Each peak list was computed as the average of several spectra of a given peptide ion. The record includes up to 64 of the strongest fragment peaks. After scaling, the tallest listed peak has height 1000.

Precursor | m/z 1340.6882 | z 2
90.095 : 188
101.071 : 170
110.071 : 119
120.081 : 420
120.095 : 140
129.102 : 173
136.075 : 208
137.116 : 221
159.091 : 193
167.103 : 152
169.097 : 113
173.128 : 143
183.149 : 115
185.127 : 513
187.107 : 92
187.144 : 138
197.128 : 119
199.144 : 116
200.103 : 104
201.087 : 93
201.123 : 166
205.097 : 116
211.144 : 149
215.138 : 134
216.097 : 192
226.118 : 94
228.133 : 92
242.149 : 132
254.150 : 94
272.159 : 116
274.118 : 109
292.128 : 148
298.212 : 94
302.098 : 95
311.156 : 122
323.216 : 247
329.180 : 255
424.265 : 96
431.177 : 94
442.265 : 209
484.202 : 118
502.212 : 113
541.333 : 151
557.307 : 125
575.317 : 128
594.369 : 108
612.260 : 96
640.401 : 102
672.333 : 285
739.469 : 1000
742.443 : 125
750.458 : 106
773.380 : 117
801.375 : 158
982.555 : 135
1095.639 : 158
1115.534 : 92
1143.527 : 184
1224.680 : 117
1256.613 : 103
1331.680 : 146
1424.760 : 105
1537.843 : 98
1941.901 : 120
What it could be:
  FGSVR[Label:13C(6)15N(4)]DEVNELAEELGADVVVIGSR[Label:13C(6)15N(4)], probability 99%
Mods: a heavy SILAC label on R5 and a heavy SILAC label on R25
Calculated monoisotopic mass: 2679.3619 Da
Bond coverage: 17 of 24
Protein: Universal stress protein UP12 (uspG, P39177)
Location: 90-114
Protein's organism: Escherichia coli
Matched peaks:
90.095 : 188 <n/a>
101.071 : 170 <n/a>
110.071 : 119 <n/a>
120.081 : 420 <imm F>
120.095 : 140 <n/a>
129.102 : 173 <n/a>
136.075 : 208 <n/a>
137.116 : 221 <n/a>
159.091 : 193 <n/a>
167.103 : 152 <n/a>
169.097 : 113 <internal-SV-18>
173.128 : 143 <n/a>
183.149 : 115 <n/a>
185.127 : 513 <y1>
187.107 : 92 <internal-SV>
187.144 : 138 <n/a>
197.128 : 119 <n/a>
199.144 : 116 <internal-VV>
200.103 : 104 <n/a>
201.087 : 93 <internal-AE>
201.123 : 166 <n/a>
205.097 : 116 <b2>
211.144 : 149 <n/a>
215.138 : 134 <n/a>
216.097 : 192 <n/a>
226.118 : 94 <n/a>
228.133 : 92 <n/a>
242.149 : 132 <internal-LGA>
254.150 : 94 <y2-18>
272.159 : 116 <y2>
274.118 : 109 <b3-18>
292.128 : 148 <b3>
298.212 : 94 <internal-VVV>
302.098 : 95 <n/a>
311.156 : 122 <n/a>
323.216 : 247 <n/a>
329.180 : 255 <y3>
424.265 : 96 <n/a>
431.177 : 94 <n/a>
442.265 : 209 <y4>
484.202 : 118 <n/a>
502.212 : 113 <n/a>
541.333 : 151 <y5>
557.307 : 125 <b5>
575.317 : 128 <n/a>
594.369 : 108 <n/a>
612.260 : 96 <n/a>
640.401 : 102 <y6>
672.333 : 285 <b6>
739.469 : 1000 <y7>
742.443 : 125 <n/a>
750.458 : 106 <n/a>
773.380 : 117 <a7>
801.375 : 158 <b7>
982.555 : 135 <y10>
1095.639 : 158 <y11>
1115.534 : 92 <a10>
1143.527 : 184 <b10>
1224.680 : 117 <y12>
1256.613 : 103 <b11>
1331.680 : 146 <parent-18^2>
1424.760 : 105 <y14>
1537.843 : 98 <y15>
1941.901 : 120 <b18>

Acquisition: This sample is of Escherichia coli origin. Fragmentation mode: HCD.